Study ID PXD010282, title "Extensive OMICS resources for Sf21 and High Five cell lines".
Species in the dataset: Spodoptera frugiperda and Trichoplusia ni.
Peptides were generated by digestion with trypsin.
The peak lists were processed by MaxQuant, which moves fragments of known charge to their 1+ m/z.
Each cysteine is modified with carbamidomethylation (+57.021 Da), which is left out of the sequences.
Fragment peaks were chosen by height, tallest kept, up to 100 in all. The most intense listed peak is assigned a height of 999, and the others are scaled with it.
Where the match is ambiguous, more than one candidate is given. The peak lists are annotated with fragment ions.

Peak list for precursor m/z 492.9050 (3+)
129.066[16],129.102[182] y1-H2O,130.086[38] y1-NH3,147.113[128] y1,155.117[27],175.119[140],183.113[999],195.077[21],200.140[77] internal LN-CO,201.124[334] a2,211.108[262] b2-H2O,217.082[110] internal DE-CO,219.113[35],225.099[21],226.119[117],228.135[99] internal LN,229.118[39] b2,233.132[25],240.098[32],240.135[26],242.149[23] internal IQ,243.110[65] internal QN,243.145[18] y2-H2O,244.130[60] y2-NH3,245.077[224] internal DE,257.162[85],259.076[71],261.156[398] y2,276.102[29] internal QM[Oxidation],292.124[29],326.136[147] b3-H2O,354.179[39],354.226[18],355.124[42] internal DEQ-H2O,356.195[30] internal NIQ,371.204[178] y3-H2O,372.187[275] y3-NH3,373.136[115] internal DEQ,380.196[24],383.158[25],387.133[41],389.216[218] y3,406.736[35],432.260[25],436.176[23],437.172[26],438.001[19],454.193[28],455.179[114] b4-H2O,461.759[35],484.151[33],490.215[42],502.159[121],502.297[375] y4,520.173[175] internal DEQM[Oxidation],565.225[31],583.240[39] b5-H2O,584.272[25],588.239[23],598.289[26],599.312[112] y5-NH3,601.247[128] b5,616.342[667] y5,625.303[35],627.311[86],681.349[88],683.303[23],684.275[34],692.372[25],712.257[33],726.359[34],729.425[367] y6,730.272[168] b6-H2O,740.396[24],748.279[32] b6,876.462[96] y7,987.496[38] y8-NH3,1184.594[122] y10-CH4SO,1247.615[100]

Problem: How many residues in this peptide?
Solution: Length: 12 residues.

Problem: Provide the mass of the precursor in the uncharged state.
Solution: M = (m/z − 1.00728) × 3 = 1475.693 Da.

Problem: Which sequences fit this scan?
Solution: EVDEQM[Oxidation]LNIQNK
How sure: 99%

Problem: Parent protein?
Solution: Tubulin beta chain (LOC118277354, A0A9R0EQZ0, Spodoptera frugiperda), residues 325 to 336 (shared; other genes: 4).